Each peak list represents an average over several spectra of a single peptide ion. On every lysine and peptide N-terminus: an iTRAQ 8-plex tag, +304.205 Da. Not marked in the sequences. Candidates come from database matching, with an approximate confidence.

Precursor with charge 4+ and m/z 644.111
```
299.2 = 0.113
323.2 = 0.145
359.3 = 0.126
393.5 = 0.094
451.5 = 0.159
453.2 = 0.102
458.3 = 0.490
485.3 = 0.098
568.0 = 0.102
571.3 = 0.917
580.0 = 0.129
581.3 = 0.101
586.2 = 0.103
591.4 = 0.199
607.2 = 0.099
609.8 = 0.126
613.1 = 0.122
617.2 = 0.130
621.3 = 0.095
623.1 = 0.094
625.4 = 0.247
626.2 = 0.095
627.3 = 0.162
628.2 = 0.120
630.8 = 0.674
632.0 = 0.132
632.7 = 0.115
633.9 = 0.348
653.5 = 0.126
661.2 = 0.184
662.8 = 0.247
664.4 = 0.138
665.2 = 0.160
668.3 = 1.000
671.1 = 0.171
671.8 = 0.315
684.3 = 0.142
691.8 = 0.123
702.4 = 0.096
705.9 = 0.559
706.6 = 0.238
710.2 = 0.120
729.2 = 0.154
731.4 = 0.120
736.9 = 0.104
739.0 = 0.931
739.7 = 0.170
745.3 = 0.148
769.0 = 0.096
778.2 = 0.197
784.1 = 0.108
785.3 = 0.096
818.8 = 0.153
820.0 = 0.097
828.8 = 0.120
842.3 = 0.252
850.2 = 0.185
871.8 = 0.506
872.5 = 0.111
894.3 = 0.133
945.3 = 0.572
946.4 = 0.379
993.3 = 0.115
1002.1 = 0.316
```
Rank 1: FNVPLAHMITAGADFIIVPSR
ID confidence: highly likely, 90%
Competing matches: none close
Chemical formula: C112[13C]7H189N30[15N]O30S
Calculated mass: 2572.4143 Da
Share of listed intensity explained: 26%
Backbone bonds with an ion: 5 of 20
From protein: Granule-bound starch synthase 1, chloroplastic/amyloplastic (GBSS1, Q9MAQ0)
Residues: 464-484
Order taken from the database: F1-V3, P4-D14, V18-R21
Fragment matches:
| m/z | ion |
|---|---|
| 571.3 | y5 |
| 945.3 | b15²⁺ |
| 705.9 | b10-H2O²⁺ |
| 871.8 | b14²⁺ |
| 458.3 | y4 |
| 1002.1 | b16²⁺ |
| 665.2 | b3 |
| 684.3 | y6 |

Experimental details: Sample organism: Arabidopsis thaliana. Acquired with CID fragmentation. MS2 resolution: low (0.5 m/z tolerance).